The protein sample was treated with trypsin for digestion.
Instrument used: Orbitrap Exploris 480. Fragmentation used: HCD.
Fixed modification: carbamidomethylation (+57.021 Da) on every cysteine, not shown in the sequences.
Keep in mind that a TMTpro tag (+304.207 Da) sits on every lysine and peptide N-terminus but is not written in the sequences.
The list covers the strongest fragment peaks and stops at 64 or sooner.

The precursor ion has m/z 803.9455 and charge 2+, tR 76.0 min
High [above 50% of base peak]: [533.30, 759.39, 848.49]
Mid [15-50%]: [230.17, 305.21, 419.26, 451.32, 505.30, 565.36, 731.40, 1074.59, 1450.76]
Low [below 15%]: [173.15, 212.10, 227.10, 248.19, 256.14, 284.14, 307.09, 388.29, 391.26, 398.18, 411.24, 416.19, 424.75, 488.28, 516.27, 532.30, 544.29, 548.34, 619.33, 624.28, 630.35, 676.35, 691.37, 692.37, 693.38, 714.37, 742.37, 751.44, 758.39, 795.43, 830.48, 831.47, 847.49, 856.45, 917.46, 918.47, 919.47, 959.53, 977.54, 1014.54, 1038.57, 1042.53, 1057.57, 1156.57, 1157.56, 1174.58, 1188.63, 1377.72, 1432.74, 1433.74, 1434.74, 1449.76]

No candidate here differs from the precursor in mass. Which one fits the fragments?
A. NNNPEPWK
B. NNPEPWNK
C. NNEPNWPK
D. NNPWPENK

NNPEPWNK, option B. Matching b and y ions: 6 for A, 15 for B, 9 for C and 10 for D.

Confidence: 0.99
Fragment assignments:
int. NP 212.10
int. PE 227.10
int. PW-CO 256.14
int. PW 284.14
cleaved tag 305.21
a1+ 391.26
int. PWN 398.18
b1+ 419.26
y4++ 424.75
y1+ 451.32
a2+ 505.30
b2-NH3+ 516.27
b2+ 533.30
y2-NH3+ 548.34
y2+ 565.36
int. PEPWN 624.28
b3+ 630.35
a4+ 731.40
b4-NH3+ 742.37
y3+ 751.44
b4+ 759.39
p-NH3++ 795.43
y4-H2O+ 830.48
y4-NH3+ 831.47
y4+ 848.49
b5+ 856.45
y5-H2O+ 959.53
y5+ 977.54
a6+ 1014.54
b6+ 1042.53
y6-NH3+ 1057.57
y6+ 1074.59
b7+ 1156.57
y7+ 1188.63